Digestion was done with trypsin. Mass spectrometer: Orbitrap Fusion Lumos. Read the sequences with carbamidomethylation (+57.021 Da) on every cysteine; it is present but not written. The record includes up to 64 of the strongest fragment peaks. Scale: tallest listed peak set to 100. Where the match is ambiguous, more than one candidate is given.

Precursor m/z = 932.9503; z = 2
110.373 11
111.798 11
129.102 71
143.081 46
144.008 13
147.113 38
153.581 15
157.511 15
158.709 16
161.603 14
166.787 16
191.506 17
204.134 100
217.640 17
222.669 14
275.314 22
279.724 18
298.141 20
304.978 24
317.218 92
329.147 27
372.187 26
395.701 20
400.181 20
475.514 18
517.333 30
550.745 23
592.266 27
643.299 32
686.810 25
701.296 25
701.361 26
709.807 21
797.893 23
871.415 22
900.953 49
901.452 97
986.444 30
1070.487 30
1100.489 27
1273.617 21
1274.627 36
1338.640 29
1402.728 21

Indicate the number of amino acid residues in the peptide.
The peptide is 18 residues long.

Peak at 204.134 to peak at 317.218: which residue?
The observed gap, 113.084, agrees with the residue mass of leucine or isoleucine (L/I), 113.084.

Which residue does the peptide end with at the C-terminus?
It is lysine (K).

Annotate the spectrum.
y(1) +K 147.11; y(2) +G 204.13; y(3) +L 317.22; y(5) +SL 517.33; b(2) +AA 143.08; b(4) +EG 329.15; b(5) +A 400.18; b(7) +KD 643.30; b(9) +DL 871.42; b(10) +D 986.44; b(11) +N 1100.49; b(11)^2+ 550.75; y(1)-H2O 129.10; y(12)-CH4SO 1273.62; b(12)-H2O^2+ 592.27; a(5) 372.19; prec-CH4SO^2+ 900.95; prec-CH4SO^2+ iso1 901.45

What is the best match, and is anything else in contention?
AAEGAKDDLDNTM(ox)SLLGK (0.99)

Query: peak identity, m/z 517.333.
m/z 517.333 is due to y(5), that is, the last 5 residues (SLLGK), charge 1+.